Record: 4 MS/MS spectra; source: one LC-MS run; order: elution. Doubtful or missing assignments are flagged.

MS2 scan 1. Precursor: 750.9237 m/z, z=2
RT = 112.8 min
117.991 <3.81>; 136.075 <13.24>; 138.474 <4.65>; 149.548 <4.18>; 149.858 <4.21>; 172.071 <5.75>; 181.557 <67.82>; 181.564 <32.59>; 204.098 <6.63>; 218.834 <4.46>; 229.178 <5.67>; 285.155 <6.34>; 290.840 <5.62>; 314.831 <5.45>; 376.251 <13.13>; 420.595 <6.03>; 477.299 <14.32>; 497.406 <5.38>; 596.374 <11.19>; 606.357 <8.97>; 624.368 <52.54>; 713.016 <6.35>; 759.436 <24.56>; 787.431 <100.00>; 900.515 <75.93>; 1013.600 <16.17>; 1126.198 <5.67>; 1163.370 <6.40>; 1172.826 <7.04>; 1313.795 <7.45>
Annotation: y2 +AN at 204.098; b1 +[TMTpro]-A at 376.251; b2 +T at 477.299; b3 +F at 624.368; b4 +Y at 787.431; b5 +L at 900.515; b6 +L at 1013.600; b3-H2O at 606.357; a3 at 596.374; a4 at 759.436; internal-GN at 172.071; internal-IGN at 285.155; imm. Y at 136.075
Proposed sequence: [TMTpro]-ATFYLLIGNAN (99%)

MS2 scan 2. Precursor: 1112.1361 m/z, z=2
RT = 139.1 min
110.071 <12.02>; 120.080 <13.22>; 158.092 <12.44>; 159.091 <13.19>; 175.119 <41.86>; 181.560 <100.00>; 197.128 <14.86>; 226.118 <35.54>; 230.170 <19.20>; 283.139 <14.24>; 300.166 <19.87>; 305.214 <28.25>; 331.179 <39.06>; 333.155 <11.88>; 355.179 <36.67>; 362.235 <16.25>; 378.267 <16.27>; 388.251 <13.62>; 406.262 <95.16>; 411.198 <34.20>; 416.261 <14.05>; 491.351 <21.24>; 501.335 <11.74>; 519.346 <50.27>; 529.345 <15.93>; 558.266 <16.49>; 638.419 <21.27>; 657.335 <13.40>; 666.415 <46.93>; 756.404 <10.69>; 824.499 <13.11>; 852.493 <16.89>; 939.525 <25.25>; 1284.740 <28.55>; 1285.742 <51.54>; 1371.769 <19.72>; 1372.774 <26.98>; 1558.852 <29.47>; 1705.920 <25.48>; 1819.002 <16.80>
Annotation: y1 +R at 175.119; y4 +AGL at 416.261; y5 +L at 529.345; y12 at 1284.740; y13 +S at 1371.769; b1 +[TMTpro]-T at 406.262; b2 +I at 519.346; b3 +F at 666.415; b4 +W at 852.493; b5 +S at 939.525; y1-NH3 at 158.092; b2-H2O at 501.335; a1 at 378.267; a2 at 491.351; a3 at 638.419; a4 at 824.499; internal-PQ at 226.118; internal-PQG at 283.139; internal-GQF at 333.155; internal-PQGQ at 411.198; internal-PQGQF at 558.266; internal-PQGQFV at 657.335; imm. F at 120.080; imm. W at 159.091; cleaved tag at 305.214; y13 13C at 1372.774
Proposed sequence: [TMTpro]-TIFWSPQGQFVVLAGLR (99%)

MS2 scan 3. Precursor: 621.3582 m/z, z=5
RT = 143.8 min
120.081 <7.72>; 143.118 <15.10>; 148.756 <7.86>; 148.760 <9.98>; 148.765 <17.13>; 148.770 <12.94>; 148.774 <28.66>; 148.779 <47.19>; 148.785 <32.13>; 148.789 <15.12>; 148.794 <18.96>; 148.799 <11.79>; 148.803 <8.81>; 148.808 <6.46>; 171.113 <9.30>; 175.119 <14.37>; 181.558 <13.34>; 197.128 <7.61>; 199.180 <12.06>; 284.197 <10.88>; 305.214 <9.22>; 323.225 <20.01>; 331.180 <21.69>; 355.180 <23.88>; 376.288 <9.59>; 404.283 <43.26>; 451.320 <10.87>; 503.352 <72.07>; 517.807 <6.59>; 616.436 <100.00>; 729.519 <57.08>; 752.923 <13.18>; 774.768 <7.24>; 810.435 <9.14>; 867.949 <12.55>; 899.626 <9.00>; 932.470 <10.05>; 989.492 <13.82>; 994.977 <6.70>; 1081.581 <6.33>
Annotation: y1 +R at 175.119; imm. F at 120.081; cleaved tag at 305.214
Proposed sequence: [TMTpro]-EK[TMTpro]DVLNIFSVASGHLYERFLR selected as M+1 (25%); alternatively [TMTpro]-LTDISVTDPEK[TMTpro]YPHM[Oxidation]LSVK[TMTpro] selected as M+1 (20%)
The evidence is split between these peptides.

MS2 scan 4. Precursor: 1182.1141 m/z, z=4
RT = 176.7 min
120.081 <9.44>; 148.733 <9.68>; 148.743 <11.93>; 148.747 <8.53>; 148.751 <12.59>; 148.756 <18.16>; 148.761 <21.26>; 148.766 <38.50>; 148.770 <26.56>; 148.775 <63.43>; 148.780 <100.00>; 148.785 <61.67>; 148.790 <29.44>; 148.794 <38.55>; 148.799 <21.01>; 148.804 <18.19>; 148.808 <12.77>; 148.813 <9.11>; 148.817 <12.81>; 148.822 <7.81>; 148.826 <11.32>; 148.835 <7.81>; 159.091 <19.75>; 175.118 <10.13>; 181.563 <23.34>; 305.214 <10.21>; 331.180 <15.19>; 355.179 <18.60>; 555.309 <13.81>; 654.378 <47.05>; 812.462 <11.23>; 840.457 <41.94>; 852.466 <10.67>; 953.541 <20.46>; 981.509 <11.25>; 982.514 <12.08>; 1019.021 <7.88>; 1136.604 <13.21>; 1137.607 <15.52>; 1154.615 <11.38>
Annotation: y1 +R at 175.118; y8 at 852.466; y9 +E at 981.509; b2 +[TMTpro]-YS at 555.309; b3 +V at 654.378; b4 +W at 840.457; b5 +I at 953.541; b8 +GGS at 1154.615; b8-H2O at 1136.604; a4 at 812.462; imm. F at 120.081; imm. W at 159.091; cleaved tag at 305.214; y9 13C at 982.514; b8-H2O 13C at 1137.607
Proposed sequence: [TMTpro]-YSVWIGGSILASLSTFQQM[Oxidation]WISK[TMTpro]QEYDESGPSIVHR selected as M+1 (55%)

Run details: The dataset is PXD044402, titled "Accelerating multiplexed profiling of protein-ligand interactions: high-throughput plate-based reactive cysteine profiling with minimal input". The sample derives from Homo sapiens. The sample: strain: HEK293T; material: cell lysate; extract: DBIA-labelled cysteine peptides, streptavidin enrichment. Digestion of the proteins employed trypsin. The spectra come from Orbitrap Eclipse, and fragmentation was by HCD.